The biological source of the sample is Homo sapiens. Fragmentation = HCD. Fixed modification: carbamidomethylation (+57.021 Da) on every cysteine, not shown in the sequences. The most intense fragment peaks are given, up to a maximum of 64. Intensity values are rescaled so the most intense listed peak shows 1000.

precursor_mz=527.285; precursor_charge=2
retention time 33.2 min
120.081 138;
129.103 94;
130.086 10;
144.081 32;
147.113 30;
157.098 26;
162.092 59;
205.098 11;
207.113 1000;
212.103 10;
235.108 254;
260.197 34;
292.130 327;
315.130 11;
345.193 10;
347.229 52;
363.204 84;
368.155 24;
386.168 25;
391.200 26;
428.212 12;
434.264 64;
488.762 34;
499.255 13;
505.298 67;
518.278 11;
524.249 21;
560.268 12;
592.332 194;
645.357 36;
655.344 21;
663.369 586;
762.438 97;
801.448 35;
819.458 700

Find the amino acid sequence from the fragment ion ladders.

Neutral precursor mass: 1052.555 Da, from m/z 527.285 at charge 2+.

y ions: C-terminus first, starting mass water plus a proton (19.018):
y1 147.113: +128.095 = K
y2 260.197: +113.084 = L/I
y3 347.229: +87.032 = S
y4 434.264: +87.035 = S
y5 505.298: +71.034 = A
y6 592.332: +87.034 = S
y7 663.369: +71.037 = A
y8 762.438: +99.069 = V
y9 819.458: +57.020 = G
Subtract the last y ion from the whole peptide (MH+): 234.10 = a gap (could be A + Y, or F + S, or H + P, in either order)

b-ion series, N-terminus onward, starting at 1.007 (a proton):
b2 235.108: +234.101 = a gap (could be A + Y, or F + S, or H + P, in either order)
b3 292.130: +57.022 = G
b4 391.200: +99.070 = V

These singly charged ions give only part of the sequence: [gap 234.101]GVASASSLK. Mass does not tell L from I, so L stands for either.

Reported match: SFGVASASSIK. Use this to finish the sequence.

SF accounts for the 234.101 gap (calc. 234.100).
Its calculated mass is 1052.550 Da, and the precursor gives 1052.555.

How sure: secure, 99%
Assignments:
y1: 147.113
y2: 260.197
y3: 347.229
y4: 434.264
y5: 505.298
y6: 592.332
y7: 663.369
y8: 762.438
y9: 819.458
b2: 235.108
b3: 292.130
b4: 391.200
y1-H2O: 129.103
y1-NH3: 130.086
y7-H2O: 645.357
y9-H2O: 801.448
a2: 207.113
a4: 363.204
precursor-H2O²⁺: 518.278
int. GV: 157.098
int. FG: 205.098
immonium F: 120.081